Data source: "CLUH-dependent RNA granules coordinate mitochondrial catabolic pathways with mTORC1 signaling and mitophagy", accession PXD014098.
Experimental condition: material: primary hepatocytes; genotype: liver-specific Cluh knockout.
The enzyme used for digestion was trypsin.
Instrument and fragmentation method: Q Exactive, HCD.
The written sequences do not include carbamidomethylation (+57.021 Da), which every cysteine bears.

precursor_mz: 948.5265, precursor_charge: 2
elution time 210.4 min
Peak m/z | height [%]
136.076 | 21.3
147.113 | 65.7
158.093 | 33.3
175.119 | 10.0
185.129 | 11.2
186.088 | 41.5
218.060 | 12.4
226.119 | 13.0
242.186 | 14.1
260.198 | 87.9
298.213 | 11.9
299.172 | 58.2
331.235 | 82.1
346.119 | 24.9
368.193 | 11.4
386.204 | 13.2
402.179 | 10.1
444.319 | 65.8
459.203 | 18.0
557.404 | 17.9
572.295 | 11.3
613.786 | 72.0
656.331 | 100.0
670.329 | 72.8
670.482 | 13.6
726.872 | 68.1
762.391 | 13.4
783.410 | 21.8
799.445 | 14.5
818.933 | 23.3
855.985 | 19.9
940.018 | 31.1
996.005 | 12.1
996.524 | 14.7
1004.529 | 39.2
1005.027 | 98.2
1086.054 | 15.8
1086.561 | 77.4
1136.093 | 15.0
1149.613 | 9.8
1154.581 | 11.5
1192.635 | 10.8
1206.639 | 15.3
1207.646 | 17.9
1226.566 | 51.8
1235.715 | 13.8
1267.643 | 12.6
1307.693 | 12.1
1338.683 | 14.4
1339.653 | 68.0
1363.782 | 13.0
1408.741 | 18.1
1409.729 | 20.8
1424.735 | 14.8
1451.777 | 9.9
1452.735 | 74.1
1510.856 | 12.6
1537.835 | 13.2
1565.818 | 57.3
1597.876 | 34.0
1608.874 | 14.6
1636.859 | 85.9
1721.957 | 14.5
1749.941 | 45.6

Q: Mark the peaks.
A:
y1: 147.113
y2: 260.198
y3: 331.235
y4: 444.319
y5: 557.404
y6: 670.482
y10: 1235.715
y11: 1363.782
y12: 1510.856
y13: 1597.876
y13²⁺: 799.445
y14²⁺: 855.985
b2: 186.088
b3: 299.172
b4: 386.204
b10: 1226.566
b10²⁺: 613.786
b11: 1339.653
b11²⁺: 670.329
b12: 1452.735
b12²⁺: 726.872
b13: 1565.818
b13²⁺: 783.410
b14: 1636.859
b14²⁺: 818.933
b15: 1749.941
y2-H2O: 242.186
b4-H2O: 368.193
a2: 158.093
a12: 1424.735
a15: 1721.957
precursor-NH3²⁺: 940.018
AI internal: 185.129
ILA internal: 298.213
imm Y: 136.076

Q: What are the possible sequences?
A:
  NAISFQMYRDIILALK - 99%
Apparently also in the isolation window: GCQLLVYPGAFNLTTGPAHWELLQR, charge 3, m/z 947.82; its peaks: y1 175.119, b2 218.060, b3 346.119, b4 459.203, y9 1149.613, y10 1206.639, y11 1307.693, y12 1408.741